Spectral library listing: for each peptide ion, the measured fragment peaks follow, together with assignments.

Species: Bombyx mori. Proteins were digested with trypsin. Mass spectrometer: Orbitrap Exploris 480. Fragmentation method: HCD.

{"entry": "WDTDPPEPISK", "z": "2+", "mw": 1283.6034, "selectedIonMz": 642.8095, "ms2": [[136.076, 686], [141.102, 72], [143.118, 101], [147.113, 286, "y1"], [157.134, 61], [159.092, 499, "immonium W"], [166.062, 99], [169.134, 235], [170.060, 117], [171.077, 67], [171.113, 78], [175.119, 294], [183.150, 119], [185.165, 59], [187.145, 76], [197.128, 71], [199.181, 52], [202.086, 85], [204.135, 60], [211.145, 69], [217.137, 196], [219.113, 58], [226.119, 69], [230.081, 73], [234.148, 113, "y2"], [248.161, 54], [251.150, 154], [256.167, 60], [263.139, 165], [285.087, 236], [288.204, 71], [302.114, 150, "b2"], [317.221, 87], [324.158, 119, "PPE internal"], [326.173, 192], [357.253, 84], [362.208, 57], [368.125, 52], [384.217, 98, "y7^2+"], [432.247, 79], [434.241, 56], [439.256, 67], [444.283, 283, "y4"], [477.233, 53], [477.776, 69], [487.301, 87], [501.163, 92], [534.293, 53, "PPEPI internal"], [602.328, 86], [639.339, 86], [670.378, 151, "y6"], [699.369, 106], [749.421, 56, "y7-H2O"], [765.394, 108], [767.432, 1000, "y7"], [770.431, 55], [880.416, 89], [944.556, 53], [954.547, 78], [973.410, 70], [1033.569, 65], [1062.516, 56], [1098.538, 55, "y10"], [1126.527, 55]]}
Assignment confidence: high, 99%

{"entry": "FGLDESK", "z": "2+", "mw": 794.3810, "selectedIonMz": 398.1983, "ms2": [[84.045, 35, "immonium E-H2O"], [84.081, 157, "immonium K-NH3"], [86.097, 388, "immonium L/I"], [87.056, 32], [91.055, 19], [102.055, 29, "immonium E"], [110.072, 54], [119.049, 38], [120.081, 1000, "immonium F"], [129.103, 195, "y1-H2O"], [130.067, 20], [130.087, 102, "y1-NH3"], [133.043, 30], [136.076, 776], [141.103, 28], [143.118, 35, "GL-CO internal"], [147.044, 59], [147.113, 169, "y1"], [157.134, 46], [159.092, 29], [169.097, 24], [171.113, 30, "GL internal"], [175.120, 71], [177.103, 62, "a2"], [185.129, 57], [199.181, 47], [200.140, 25], [205.098, 60, "b2"], [211.145, 22], [213.124, 22], [216.135, 32, "y2-H2O"], [222.124, 18], [228.134, 35], [232.113, 31], [233.093, 70], [234.146, 128, "y2"], [245.075, 34, "DE internal"], [246.182, 51], [247.109, 38], [250.119, 33], [258.146, 27], [261.087, 22], [274.123, 33], [278.115, 43], [286.140, 43, "GLD internal"], [297.157, 20], [300.156, 33], [318.179, 32, "b3"], [345.178, 48, "y3-H2O"], [363.188, 38, "y3"], [371.139, 18], [388.163, 38], [406.213, 105], [431.263, 26], [447.278, 20], [478.215, 73, "y4"], [498.268, 26], [519.298, 86], [520.310, 34], [569.307, 62], [591.299, 59, "y5"], [616.314, 78], [633.341, 111], [648.321, 249, "y6"]]}
Assignment confidence: high, 99%

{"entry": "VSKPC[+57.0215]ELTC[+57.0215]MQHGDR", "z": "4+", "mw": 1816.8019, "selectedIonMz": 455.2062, "ms2": [[153.139, 217], [157.134, 300], [158.093, 58, "y1-NH3"], [159.113, 66, "a2"], [171.150, 130], [175.119, 339, "y1"], [181.134, 260], [185.129, 80], [198.124, 64], [199.145, 983], [209.128, 256], [216.135, 134], [227.140, 326], [230.096, 93], [230.151, 96], [242.618, 58, "y4^2+"], [244.131, 75], [258.091, 163], [272.173, 65], [277.165, 116], [290.081, 63], [294.149, 194], [317.182, 201], [342.164, 240, "b6-H2O^2+"], [347.169, 148, "y3"], [381.181, 461], [387.134, 140], [403.170, 58], [404.181, 62], [411.187, 62], [416.259, 134], [431.170, 74], [431.236, 175], [432.174, 124], [432.239, 190], [480.251, 121], [484.226, 187, "y4"], [500.216, 60], [501.878, 223, "y12^3+"], [502.706, 93, "y8^2+"], [503.285, 221], [510.267, 136], [541.262, 79], [553.324, 163], [567.282, 383], [600.301, 76], [612.286, 104, "y5"], [618.311, 853], [625.298, 74], [626.315, 263], [664.300, 88], [682.309, 1000], [689.348, 533], [703.785, 132, "y11^2+"], [726.343, 372], [743.321, 156, "y6"], [744.311, 58], [752.312, 245, "y12^2+"], [753.345, 704], [795.360, 84], [903.361, 128, "y7"], [1004.409, 182, "y8"], [1117.482, 89, "y9"], [1246.533, 100, "y10"]]}
Assignment confidence: high, 99%